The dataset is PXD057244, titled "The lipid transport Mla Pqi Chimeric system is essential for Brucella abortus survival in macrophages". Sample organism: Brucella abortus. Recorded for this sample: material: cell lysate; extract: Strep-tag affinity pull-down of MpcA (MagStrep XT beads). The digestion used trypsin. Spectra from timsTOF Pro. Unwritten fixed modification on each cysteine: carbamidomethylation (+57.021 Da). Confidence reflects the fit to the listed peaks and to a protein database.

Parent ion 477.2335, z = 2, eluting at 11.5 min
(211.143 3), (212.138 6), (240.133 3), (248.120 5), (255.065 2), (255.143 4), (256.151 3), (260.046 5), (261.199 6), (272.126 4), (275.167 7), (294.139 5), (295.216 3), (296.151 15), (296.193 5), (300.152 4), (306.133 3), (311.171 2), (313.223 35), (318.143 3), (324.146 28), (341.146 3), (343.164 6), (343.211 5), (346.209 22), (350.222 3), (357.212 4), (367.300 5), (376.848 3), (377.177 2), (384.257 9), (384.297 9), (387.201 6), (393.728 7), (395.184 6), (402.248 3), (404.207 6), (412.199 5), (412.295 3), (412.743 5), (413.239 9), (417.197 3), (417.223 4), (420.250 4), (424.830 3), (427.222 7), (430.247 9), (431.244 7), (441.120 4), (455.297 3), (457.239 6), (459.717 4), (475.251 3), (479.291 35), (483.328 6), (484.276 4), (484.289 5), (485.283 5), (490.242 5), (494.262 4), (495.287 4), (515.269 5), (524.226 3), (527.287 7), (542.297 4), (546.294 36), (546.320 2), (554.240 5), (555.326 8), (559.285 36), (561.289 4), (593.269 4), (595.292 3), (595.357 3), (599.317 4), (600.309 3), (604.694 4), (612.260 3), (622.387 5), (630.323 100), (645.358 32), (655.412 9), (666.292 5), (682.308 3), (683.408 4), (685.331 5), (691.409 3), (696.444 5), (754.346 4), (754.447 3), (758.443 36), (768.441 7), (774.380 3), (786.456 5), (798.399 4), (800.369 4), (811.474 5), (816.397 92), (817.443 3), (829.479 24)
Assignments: 343.211 y(3), 430.247 y(4), 559.285 y(5), 630.323 y(6), 816.397 y(7), 324.146 b(2), 395.184 b(3), 524.226 b(4), 306.133 b(5)^2, 255.143 y(2)-NH3, 798.399 y(7)-H2O, 377.177 b(3)-H2O, 296.151 a(2)
Candidate: HWAESAPR (prob. 0.99)
Monoisotopic mass: 952.4515 Da
Intensity explained: 34%
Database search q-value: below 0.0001
Taxon: Brucella abortus
Measured neutral mass: 952.452 Da
Residues the ladder does not order: A6-R8